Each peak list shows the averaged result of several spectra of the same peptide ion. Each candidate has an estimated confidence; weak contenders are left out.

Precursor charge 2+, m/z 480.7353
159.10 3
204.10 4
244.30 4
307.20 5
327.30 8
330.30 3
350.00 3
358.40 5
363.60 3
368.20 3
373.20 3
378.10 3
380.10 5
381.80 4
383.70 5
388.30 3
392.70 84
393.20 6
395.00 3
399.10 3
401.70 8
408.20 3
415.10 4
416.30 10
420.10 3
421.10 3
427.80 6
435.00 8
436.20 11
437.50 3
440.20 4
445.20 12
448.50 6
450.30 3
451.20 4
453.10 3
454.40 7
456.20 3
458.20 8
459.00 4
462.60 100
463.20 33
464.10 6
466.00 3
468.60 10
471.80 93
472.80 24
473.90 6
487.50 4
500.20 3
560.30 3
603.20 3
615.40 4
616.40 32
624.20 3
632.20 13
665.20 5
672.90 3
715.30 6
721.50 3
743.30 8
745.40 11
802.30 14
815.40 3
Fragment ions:
mz,ion
616.40,y5
715.30,y6
802.30,y7
445.20,y8 2+
159.10,b2
603.20,b6
392.70,y7-H2O 2+
436.20,y8-H2O 2+
327.30,b4-H2O
456.20,b5-H2O
471.80,parent-H2O 2+
Leading candidate: ASSVEENPK (0.99)
Intensity explained: 41%; Cleavages seen: 5 of 8; Protein's organism: Schizosaccharomyces pombe

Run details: Origin (species): Schizosaccharomyces pombe. For these spectra the fragmentation method was CID. The fragment scans are low resolution (about ±0.5 m/z).